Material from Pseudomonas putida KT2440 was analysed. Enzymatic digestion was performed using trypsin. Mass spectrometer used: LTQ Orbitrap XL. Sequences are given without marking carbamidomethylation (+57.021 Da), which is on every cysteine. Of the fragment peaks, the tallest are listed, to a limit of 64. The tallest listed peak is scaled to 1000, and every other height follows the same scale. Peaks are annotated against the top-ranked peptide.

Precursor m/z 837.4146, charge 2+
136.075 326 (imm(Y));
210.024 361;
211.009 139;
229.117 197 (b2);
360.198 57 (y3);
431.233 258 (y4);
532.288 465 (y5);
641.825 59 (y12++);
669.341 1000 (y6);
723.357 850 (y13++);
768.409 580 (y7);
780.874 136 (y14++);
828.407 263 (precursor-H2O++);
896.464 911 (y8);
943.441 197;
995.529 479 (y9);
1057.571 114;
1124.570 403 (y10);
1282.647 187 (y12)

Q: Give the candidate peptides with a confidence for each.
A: IDYGTEVQVHTAQGR
Confidence: high, 99%

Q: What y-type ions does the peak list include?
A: y3, y4, y5, y6, y7, y8, y9, y10, y12, y13 and y14.

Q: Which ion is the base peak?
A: The peak at m/z 669.341 belongs to y6, i.e. the last 6 residues (HTAQGR), charge 1+.

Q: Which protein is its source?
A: Oxidoreductase (PP_5273, Q88CA8), residues 214 to 228.

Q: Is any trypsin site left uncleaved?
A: Zero.